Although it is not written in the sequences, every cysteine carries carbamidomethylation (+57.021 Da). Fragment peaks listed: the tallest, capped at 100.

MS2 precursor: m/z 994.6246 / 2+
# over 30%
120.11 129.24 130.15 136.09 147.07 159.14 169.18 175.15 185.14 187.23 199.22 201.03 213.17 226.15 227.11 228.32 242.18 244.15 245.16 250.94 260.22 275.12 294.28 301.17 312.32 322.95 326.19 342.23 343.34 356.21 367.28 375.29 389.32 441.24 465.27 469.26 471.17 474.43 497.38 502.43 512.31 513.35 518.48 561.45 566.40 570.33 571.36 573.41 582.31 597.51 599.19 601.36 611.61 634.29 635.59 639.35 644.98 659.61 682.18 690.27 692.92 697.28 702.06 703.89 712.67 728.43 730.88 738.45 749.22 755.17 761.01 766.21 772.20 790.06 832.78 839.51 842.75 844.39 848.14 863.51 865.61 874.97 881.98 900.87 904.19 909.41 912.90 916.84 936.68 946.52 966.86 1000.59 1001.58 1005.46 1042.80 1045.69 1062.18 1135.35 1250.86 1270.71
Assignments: a2 at 199.22; y6 at 728.43; b2 at 227.11; b6 at 639.35; b5 at 582.31; y2 at 260.22; b4 at 469.26; b3 at 356.21; y1 at 147.07; b7 at 738.45; y11 at 1250.86; y2-H2O at 242.18; y4 at 502.43; y3 at 389.32
Top hit: IIELLGVKPAIIPEIEIK, very strong, 99%
Monoisotopic mass: 1987.2333 Da; Precursor error: +0.7 ppm; Intensity explained: 18%; Backbone bonds with an ion: 11 of 17; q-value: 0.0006; Measured neutral mass: 1987.235 Da; Residues whose order the peaks leave open: K8-I12, P13-E14

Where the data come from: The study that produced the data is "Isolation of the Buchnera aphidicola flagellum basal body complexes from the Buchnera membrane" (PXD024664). Source species: Buchnera aphidicola str. APS (Acyrthosiphon pisum). Enzyme: trypsin. Note that the instrument was Orbitrap Fusion. MS2 resolution: low (0.5 m/z tolerance).